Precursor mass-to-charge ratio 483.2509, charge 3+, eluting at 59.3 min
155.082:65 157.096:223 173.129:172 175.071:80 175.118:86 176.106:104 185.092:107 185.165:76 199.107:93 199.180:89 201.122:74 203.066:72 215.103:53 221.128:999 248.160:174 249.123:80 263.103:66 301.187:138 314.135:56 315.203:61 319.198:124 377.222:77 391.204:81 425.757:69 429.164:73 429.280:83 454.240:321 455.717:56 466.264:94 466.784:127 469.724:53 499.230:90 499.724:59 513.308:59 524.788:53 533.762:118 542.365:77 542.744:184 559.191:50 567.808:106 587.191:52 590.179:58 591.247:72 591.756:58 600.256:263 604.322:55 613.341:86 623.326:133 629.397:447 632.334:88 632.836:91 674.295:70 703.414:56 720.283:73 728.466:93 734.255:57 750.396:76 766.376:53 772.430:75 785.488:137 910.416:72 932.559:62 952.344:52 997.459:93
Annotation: 301.187 (y3 +GPK); 429.280 (y4 +K); 542.365 (y5 +L); 629.397 (y6 +S); 315.203 (y6 2+); 728.466 (y7 +V); 785.488 (y8 +G); 932.559 (y9 +F); 466.784 (y9 2+); 567.808 (y11 2+ +SD); 632.334 (y12 2+ +E); 454.240 (y13 3+ +P); 185.092 (b2 +SP); 314.135 (b3 +E); 720.283 (b7); 623.326 (y12-H2O 2+); 157.096 (a2); 429.164 (int(PESD)); 632.836 (y12 2+ 13C)
Possible identities:
1. SPESDFGVSLKGPK, high
Error: -3.2 ppm
Bonds covered: 10 of 13
Precursor neutral mass: 1446.731 Da
Specificity: one end was not made by the enzyme
Order not shown by the fragments: S4-D5, G12-K14

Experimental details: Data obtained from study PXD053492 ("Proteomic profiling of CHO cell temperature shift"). The sample under study is from Cricetulus griseus. The proteins underwent trypsin digestion. Tandem mass spectra were obtained on Orbitrap Eclipse by means of HCD fragmentation.